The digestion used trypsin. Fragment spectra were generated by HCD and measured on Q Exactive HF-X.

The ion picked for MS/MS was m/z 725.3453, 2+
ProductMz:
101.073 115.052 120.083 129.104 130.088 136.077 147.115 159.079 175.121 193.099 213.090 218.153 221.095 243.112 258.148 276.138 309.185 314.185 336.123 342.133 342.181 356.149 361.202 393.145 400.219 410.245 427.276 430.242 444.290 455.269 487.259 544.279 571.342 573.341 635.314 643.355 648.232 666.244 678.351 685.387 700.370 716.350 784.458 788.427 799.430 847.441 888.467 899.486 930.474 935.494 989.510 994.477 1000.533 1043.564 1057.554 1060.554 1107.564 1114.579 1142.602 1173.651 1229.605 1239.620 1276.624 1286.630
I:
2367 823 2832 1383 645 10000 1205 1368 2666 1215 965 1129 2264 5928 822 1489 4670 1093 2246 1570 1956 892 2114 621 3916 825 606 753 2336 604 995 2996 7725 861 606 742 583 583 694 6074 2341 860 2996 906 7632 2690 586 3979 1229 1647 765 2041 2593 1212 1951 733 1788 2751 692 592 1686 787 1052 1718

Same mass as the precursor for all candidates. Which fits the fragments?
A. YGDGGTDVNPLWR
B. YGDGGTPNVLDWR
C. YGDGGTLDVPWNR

The answer is A. Series b and y, matched ions: 15 for A, 11 for B and 10 for C.

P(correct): 90%
Marked peaks:
  136.077 immonium Y
  571.342 y4
  685.387 y5
  899.486 y7
  784.458 y6
  1114.579 y10
  175.121 y1
  1000.533 y8
  221.095 b2
  336.123 b3
  361.202 y2
  1057.554 y9
  1286.630 y12
  1229.605 y11
  159.079 internal GT
  193.099 a2
  716.350 precursor-18(2+)
  393.145 b4
  666.244 b7
  648.232 b7-18
Likely co-fragmented peptide: GGQVLM(ox)FGVGGPDAK [z=2] - b2 115.052, y1 147.115, y2 218.153, b3 243.112, b4 342.181, b5 455.269, y5 487.259, y6 544.279, y8 700.370, y9 847.441, y10 994.477, y11 1107.564